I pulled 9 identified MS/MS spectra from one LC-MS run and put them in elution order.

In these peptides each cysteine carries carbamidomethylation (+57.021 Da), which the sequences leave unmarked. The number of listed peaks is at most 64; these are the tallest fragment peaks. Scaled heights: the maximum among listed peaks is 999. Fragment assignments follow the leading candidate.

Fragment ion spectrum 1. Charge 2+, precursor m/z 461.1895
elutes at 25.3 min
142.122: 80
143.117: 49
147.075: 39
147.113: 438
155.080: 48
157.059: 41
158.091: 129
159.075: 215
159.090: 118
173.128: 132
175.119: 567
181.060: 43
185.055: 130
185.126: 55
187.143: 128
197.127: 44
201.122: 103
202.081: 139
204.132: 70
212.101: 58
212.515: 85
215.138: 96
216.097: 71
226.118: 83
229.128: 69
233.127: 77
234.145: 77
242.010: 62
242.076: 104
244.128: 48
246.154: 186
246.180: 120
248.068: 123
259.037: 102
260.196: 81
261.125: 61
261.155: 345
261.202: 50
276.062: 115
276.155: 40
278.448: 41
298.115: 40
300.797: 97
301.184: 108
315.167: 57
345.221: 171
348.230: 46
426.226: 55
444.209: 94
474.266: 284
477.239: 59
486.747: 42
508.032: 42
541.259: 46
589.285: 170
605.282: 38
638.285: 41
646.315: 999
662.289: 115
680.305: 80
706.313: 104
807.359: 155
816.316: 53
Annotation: 158.091 y1-NH3; 175.119 y1; 229.128 y2-NH3; 246.154 y2; 248.068 a2; 276.062 b2; 345.221 y3; 474.266 y4; 589.285 y5; 646.315 y6
Call: DCGDEVAR
Confidence: 99%

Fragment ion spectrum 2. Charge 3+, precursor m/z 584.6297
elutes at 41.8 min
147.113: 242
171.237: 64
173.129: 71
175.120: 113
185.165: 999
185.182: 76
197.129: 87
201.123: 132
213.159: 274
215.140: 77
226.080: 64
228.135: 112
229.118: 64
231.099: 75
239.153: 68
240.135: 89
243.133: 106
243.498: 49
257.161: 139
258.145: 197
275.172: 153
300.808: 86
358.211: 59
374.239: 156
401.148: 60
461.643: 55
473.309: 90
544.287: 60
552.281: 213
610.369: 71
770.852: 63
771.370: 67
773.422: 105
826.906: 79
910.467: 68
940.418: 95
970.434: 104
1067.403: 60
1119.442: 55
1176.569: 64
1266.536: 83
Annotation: 147.113 y1; 185.165 a2; 213.159 b2; 215.140 internal-LE-CO; 228.135 internal-VQ; 243.133 internal-LE; 257.161 y2-H2O; 258.145 y2-NH3; 275.172 y2; 374.239 y3; 473.309 y4; 610.369 y5; 773.422 y6; 826.906 y13^2
Call: VLEENQEHYHVVQK
Confidence: 99%

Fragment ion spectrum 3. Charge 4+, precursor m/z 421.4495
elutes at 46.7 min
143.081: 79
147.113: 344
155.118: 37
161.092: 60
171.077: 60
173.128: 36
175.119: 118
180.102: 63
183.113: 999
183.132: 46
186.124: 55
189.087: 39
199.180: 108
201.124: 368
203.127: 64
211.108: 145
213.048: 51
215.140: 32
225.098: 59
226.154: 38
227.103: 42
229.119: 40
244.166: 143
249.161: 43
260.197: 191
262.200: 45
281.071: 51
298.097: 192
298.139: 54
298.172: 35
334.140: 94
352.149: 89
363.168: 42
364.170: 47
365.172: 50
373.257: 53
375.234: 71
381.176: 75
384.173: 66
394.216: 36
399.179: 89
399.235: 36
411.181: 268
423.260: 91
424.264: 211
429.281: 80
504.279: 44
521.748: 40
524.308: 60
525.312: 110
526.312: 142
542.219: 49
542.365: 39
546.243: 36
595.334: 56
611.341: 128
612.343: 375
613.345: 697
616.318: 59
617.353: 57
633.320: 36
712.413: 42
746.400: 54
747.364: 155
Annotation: 175.119 y1; 298.097 b2; 375.234 y3; 411.181 b3; 504.279 y4; 521.748 y9^2; 542.219 b4; 633.320 y5; 747.364 y6
Call: CHLMVASHNEESIR
Confidence: 90%

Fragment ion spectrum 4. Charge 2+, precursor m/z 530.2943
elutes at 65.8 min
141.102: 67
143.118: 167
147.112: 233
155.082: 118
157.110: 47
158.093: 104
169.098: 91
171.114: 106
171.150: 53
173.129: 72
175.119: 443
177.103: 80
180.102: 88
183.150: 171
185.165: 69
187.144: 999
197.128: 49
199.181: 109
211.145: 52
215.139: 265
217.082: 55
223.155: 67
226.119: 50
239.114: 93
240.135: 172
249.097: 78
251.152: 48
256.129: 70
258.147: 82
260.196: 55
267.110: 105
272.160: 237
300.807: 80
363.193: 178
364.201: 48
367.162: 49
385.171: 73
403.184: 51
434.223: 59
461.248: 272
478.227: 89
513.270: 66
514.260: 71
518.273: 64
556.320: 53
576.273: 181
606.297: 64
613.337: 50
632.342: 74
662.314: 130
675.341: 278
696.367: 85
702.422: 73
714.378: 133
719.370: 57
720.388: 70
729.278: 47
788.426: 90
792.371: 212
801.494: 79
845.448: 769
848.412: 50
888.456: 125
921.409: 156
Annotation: 143.118 internal-LG-CO; 157.110 y1-H2O; 158.093 y1-NH3; 171.114 internal-LG; 175.119 y1; 187.144 a2; 197.128 b2-H2O; 215.139 b2; 217.082 internal-DT; 272.160 b3; 461.248 y4; 576.273 y5; 675.341 y6; 788.426 y7; 845.448 y8
Call: TLGLVDTGQR
Confidence: 99%

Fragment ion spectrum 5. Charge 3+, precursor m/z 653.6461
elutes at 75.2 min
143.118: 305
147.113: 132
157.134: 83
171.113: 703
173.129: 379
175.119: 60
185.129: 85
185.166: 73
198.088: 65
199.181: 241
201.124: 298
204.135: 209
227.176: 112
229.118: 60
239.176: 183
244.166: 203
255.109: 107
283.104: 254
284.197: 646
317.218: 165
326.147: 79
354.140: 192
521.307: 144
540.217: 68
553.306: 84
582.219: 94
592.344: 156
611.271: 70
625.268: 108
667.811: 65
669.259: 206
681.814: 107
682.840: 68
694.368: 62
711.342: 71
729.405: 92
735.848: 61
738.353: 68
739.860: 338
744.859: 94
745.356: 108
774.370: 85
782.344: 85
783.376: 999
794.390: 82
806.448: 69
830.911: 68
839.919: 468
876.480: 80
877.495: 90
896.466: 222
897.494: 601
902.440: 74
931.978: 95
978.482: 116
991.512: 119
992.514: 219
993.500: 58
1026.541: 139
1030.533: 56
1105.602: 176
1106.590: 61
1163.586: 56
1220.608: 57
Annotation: 147.113 y1; 244.166 y2; 283.104 b4-H2O; 354.140 b5-H2O; 735.848 y13-H2O^2; 744.859 y13^2; 745.356 y13^2 13C; 794.390 y14^2; 902.440 y8; 1030.533 y9
Call: EGGGAVEEEAKEEISEAPK
Confidence: 90%

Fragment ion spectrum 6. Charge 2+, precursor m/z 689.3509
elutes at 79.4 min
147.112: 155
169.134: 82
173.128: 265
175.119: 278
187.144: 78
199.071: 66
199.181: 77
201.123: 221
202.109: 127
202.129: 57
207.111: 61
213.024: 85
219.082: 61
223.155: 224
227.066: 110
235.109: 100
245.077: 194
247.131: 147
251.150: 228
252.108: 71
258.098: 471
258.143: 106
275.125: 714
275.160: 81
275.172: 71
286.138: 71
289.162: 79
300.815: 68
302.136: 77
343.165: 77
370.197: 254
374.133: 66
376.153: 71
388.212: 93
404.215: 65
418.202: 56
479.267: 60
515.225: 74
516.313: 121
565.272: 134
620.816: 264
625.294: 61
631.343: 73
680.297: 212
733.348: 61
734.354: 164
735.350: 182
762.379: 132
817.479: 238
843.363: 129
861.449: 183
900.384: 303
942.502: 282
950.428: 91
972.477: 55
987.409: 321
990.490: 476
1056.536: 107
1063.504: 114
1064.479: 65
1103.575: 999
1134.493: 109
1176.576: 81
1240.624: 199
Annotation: 175.119 y1; 247.131 a2; 275.125 b2; 370.197 b3-H2O; 388.212 b3; 516.313 y4; 620.816 y10^2; 631.343 y5; 762.379 y6; 861.449 y7; 972.477 y8-H2O; 990.490 y8; 1103.575 y9; 1240.624 y10
Call: HHLEVMDELVR
Confidence: 99%
Likely interfering peptide: EDFSGYDFENR (2+), giving 245.077 b2; 289.162 y2; 418.202 y3; 565.272 y4; 680.297 y5; 843.363 y6; 900.384 y7; 987.409 y8

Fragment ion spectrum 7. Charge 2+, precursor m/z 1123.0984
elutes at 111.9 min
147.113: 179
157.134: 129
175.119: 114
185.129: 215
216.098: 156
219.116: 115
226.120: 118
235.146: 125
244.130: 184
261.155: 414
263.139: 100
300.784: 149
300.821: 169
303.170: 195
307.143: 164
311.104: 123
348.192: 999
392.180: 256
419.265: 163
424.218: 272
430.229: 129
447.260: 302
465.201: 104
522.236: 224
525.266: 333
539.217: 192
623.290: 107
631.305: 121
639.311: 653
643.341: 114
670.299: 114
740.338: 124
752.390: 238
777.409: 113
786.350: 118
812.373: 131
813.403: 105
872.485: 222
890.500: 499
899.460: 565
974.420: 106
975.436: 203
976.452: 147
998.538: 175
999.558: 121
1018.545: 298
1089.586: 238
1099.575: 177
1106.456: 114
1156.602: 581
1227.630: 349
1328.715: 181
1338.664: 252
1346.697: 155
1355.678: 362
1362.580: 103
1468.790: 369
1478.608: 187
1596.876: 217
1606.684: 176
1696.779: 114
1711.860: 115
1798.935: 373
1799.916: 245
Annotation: 147.113 y1; 157.134 a2; 185.129 b2; 216.098 internal-NT; 235.146 internal-YV-CO; 244.130 y2-NH3; 261.155 y2; 263.139 internal-YV; 348.192 b3; 419.265 a4; 424.218 y3; 430.229 internal-VSDK; 447.260 b4; 525.266 y4; 631.305 b6-H2O; 639.311 y5; 752.390 y6; 777.409 b7; 872.485 b8-H2O; 890.500 b8; 899.460 y7; 998.538 y8; 1018.545 b9; 1089.586 b10; 1099.575 y9; 1156.602 y10; 1227.630 y11; 1328.715 b13-H2O; 1338.664 y12-NH3; 1355.678 y12; 1468.790 y13; 1596.876 y14; 1798.935 y16
Call: ALYVSDKLQAGTVFINTYNK
Confidence: 99%

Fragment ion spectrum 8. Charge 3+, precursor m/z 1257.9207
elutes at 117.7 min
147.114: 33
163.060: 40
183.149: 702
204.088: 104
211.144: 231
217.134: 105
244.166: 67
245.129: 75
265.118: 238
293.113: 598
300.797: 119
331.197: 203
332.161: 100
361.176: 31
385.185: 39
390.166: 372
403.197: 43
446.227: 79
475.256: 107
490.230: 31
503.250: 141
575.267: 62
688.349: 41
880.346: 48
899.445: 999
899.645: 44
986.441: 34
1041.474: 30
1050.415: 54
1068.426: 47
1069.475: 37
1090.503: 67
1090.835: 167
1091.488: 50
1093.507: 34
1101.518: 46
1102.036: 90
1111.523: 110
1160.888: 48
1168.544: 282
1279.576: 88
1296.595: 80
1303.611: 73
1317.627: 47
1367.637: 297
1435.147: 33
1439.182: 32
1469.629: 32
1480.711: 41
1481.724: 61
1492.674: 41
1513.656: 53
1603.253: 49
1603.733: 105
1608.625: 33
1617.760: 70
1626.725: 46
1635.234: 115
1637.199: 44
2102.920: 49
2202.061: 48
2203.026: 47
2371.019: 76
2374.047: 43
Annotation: 147.114 y1; 183.149 internal-PI-CO; 211.144 internal-PI; 217.134 internal-PF-CO; 244.166 y2; 245.129 internal-PF; 265.118 a2; 293.113 b2; 331.197 y3; 332.161 internal-PFS; 390.166 b3; 403.197 internal-PFSA; 446.227 y4; 475.256 a4; 490.230 internal-PFSAS; 503.250 b4; 575.267 y5; 688.349 y6; 899.445 y8; 1093.507 y10-H2O; 1101.518 y21^2; 1111.523 y10; 1168.544 y11; 1279.576 y12-NH3; 1296.595 y12; 1367.637 y13; 1469.629 b13; 1480.711 y14; 1481.724 y14 13C; 1603.253 y31-CH4SO^2; 1603.733 b15-CH4SO; 1617.760 y15; 1626.725 y31-NH3^2; 1635.234 y31^2; 2202.061 y21
Call: YEPIPFSASM[+15.9949]NESTPTGITDHIAQGPDPNLEDSPK
Confidence: 99%

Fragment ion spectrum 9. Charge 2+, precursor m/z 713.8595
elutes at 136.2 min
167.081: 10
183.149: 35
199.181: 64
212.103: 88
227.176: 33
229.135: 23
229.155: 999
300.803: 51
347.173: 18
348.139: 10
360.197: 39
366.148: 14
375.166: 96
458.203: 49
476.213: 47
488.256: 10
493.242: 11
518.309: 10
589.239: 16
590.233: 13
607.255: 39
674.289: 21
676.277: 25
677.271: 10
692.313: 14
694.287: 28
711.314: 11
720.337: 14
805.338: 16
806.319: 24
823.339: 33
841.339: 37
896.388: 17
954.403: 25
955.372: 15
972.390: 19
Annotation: 199.181 a2; 212.103 internal-PN; 227.176 b2; 229.155 y2; 348.139 internal-MSF-H2O; 360.197 y3; 366.148 internal-MSF; 375.166 internal-PNY; 476.213 internal-PNYT; 607.255 internal-PNYTM; 694.287 internal-PNYTMS
Call: IIPNYTMSFMPI
Confidence: 90%

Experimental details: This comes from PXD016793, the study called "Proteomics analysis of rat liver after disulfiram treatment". Taxonomy: Rattus norvegicus. Sample conditions: strain: Sprague-Dawley; material: liver; treatment: none (standard diet alone); dose: 0 mg/kg body weight; medium: standard diet; time: 12 weeks. Proteins were subjected to digestion with trypsin. Spectra were recorded on Q Exactive using HCD fragmentation.